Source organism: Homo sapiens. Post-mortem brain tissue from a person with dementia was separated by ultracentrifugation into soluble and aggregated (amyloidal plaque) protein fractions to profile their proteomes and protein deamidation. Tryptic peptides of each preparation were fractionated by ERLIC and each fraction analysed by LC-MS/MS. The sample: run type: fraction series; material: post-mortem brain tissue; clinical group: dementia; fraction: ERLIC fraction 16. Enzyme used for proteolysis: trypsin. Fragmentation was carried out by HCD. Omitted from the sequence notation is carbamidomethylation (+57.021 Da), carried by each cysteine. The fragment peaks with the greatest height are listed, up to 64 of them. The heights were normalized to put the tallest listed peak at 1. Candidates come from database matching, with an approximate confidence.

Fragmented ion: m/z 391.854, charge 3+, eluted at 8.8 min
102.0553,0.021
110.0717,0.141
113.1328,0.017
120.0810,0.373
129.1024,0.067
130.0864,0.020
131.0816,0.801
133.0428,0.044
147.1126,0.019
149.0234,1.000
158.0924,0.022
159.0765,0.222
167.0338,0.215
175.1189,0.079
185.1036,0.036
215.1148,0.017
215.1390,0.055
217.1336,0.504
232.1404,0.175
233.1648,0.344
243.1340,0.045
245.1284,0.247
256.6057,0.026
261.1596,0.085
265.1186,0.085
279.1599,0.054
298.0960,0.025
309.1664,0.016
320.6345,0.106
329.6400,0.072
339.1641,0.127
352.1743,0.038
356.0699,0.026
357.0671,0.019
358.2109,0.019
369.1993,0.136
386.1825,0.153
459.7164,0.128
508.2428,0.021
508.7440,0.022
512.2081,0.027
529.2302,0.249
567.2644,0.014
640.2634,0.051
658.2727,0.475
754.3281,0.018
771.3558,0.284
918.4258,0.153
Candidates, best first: {"SAPFIECHGR": "fairly confident, 85%", "ASPFLECHGR": "doubtful, 5%"}
Formula: C50H76N16O15S
Monoisotopic mass: 1172.5397 Da
Matched intensity: 79%
Backbone bonds with an ion: 8 of 9
Fragment ions, taking the likeliest candidate:
y1+: 175.1189
y2+: 232.1404
y3+: 369.1993
y3++: 185.1036
y4+: 529.2302
y4++: 265.1186
y5+: 658.2727
y5++: 329.6400
y6+: 771.3558
y6++: 386.1825
y7+: 918.4258
y7++: 459.7164
y8++: 508.2428
y8+++: 339.1641
b2+: 159.0765
y1-NH3+: 158.0924
y2-NH3+: 215.1148
y3-NH3+: 352.1743
y4-NH3+: 512.2081
y4-NH3++: 256.6057
y5-H2O+: 640.2634
y5-H2O++: 320.6345
y6-NH3+: 754.3281
a2+: 131.0816
int. IE-CO: 215.1390
int. PF-CO: 217.1336
int. FI-CO: 233.1648
int. IE: 243.1340
int. PF: 245.1284
int. FI: 261.1596
int. CH: 298.0960
int. PFI: 358.2109
Imm-E: 102.0553
Imm-H: 110.0717
Imm-F: 120.0810
Imm-C(cam): 133.0428
y8++ 13C: 508.7440